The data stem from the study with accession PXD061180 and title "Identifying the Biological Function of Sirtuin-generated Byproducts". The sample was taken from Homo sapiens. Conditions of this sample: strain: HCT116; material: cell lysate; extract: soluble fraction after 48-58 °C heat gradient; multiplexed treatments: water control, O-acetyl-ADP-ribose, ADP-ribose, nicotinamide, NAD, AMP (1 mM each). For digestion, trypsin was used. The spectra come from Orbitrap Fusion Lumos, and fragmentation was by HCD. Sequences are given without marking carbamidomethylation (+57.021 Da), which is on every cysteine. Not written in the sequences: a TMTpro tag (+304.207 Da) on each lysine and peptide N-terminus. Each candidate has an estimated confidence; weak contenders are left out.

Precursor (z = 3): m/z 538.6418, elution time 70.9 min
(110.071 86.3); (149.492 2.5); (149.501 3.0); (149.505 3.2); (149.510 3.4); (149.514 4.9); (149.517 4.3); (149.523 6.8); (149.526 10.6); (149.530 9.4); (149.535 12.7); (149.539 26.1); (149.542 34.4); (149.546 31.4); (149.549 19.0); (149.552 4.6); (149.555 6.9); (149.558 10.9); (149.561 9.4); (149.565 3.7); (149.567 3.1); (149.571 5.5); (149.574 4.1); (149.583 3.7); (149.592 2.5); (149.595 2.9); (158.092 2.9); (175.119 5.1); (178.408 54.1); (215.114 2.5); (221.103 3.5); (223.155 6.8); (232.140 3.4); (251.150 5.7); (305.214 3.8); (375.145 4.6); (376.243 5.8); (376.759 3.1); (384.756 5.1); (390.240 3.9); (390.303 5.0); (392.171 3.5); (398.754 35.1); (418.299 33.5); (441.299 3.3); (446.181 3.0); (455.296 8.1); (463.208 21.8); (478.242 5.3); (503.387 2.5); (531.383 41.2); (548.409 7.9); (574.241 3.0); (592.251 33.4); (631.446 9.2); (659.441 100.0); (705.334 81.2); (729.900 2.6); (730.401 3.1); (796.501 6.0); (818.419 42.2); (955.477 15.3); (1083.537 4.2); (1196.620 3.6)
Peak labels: 110.071 (immonium H); 158.092 (y1-NH3); 175.119 (y1); 215.114 (y2-NH3); 223.155 (internal HL-CO); 232.140 (y2); 251.150 (internal HL); 305.214 (intact tag); 375.145 (y3-NH3); 390.240 (b4-NH3++); 390.303 (a1); 392.171 (y3); 398.754 (b4++); 418.299 (b1); 446.181 (y4-NH3); 455.296 (b5++); 463.208 (y4); 478.242 (y8++); 503.387 (a2); 531.383 (b2); 574.241 (y5-H2O); 592.251 (y5); 631.446 (a3); 659.441 (b3); 705.334 (y6); 796.501 (b4); 818.419 (y7); 955.477 (y8); 1083.537 (y9); 1196.620 (y10)
Candidate sequences:
1) LLQHLLEACGR - 99%
PTMs: only the fixed ones; Calculated monoisotopic mass: 1612.9044 Da; Mass error: -0.5 ppm; Backbone bonds with an ion: 10 of 10; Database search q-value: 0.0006; Residues the ladder does not order: none